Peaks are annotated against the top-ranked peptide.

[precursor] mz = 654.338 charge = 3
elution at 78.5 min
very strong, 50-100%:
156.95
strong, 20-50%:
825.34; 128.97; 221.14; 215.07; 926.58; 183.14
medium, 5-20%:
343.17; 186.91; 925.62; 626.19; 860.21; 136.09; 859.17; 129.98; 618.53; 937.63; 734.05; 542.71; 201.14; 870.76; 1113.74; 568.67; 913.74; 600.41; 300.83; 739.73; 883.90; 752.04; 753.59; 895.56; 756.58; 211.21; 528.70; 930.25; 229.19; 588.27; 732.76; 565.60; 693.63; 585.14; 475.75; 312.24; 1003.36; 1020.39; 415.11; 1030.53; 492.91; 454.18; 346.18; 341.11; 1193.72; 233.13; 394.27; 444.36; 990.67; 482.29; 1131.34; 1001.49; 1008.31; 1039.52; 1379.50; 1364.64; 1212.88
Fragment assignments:
y1-H2O 156.95
y7 825.34
b9 925.62
b12++ 626.19
y17++ 937.63
b4 341.11
b10 1039.52
b13 1364.64
Rank 1: SGPVNVDKKNPDLMGHPR - confident, 98%
Chemical formula: C83H137N27O26S
Calculated monoisotopic mass: 1959.9949 Da
Intensity explained: 22%
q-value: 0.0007
Protein: Vinculin/alpha-catenin family member 1 (Vinac1, A2AP89)
Species: Mus musculus
Precursor neutral mass: 1959.992 Da
Stretches of unproven order: G2-V4, N5-K9, M14-R18

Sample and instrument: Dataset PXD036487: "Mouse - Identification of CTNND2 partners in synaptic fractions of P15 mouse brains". Taxon: Mus musculus. Conditions of this sample: strain: Swiss; material: brain synaptic membrane fraction; time: postnatal day 15. Protein digestion was performed with trypsin. Measured on Orbitrap Fusion (HCD). Fragments were measured at unit resolution, so match them within 0.5 m/z.